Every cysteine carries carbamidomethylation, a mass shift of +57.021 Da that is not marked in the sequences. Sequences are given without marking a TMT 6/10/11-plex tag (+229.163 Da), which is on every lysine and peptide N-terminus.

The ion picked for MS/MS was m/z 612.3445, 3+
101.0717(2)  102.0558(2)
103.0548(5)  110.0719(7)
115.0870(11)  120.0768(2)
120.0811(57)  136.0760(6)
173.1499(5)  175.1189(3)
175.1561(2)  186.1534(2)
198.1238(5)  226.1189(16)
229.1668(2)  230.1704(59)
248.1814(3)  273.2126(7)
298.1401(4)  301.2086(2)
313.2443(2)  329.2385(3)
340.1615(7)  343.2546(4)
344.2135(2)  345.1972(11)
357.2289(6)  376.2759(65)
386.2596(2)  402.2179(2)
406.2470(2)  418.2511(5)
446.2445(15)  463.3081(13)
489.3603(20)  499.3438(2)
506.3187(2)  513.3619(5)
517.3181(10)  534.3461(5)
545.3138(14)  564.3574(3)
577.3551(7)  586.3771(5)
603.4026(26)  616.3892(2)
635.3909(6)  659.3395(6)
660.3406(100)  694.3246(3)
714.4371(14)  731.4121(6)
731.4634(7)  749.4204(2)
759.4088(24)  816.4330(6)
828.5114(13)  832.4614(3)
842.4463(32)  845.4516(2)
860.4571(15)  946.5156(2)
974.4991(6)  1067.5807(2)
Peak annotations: 101.0717: imm. Q, 120.0811: imm. F, 198.1238: internal PQ-CO, 226.1189: internal PQ, 230.1704: tag ion, 340.1615: internal PQN, 345.1972: b1, 376.2759: y1, 406.2470: y5-NH3++, 418.2511: a2, 446.2445: b2, 489.3603: y2, 517.3181: a3, 545.3138: b3, 586.3771: y3-NH3, 603.4026: y3, 660.3406: b4, 714.4371: y4-NH3, 731.4121: a5, 731.4634: y4, 759.4088: b5, 828.5114: y5, 832.4614: a6, 842.4463: b6-H2O, 860.4571: b6
Putative IDs:
- DTVDVTFPQNIK (99%)
Mods: only the fixed ones
Elemental formula: C77[13C]8H137N17[15N]2O25
Monoisotopic mass: 1834.0242 Da
Bonds covered: 11 of 11
Protein match: Fibrinogen beta chain (fgb, Q6NYE1)
Location: 180-191

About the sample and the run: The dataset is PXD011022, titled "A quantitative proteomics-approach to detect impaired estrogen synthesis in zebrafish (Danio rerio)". Species of origin: Danio rerio. Conditions of this sample: material: testis; time: 21 days exposure. The enzyme used for digestion was trypsin. These spectra were measured on Q Exactive.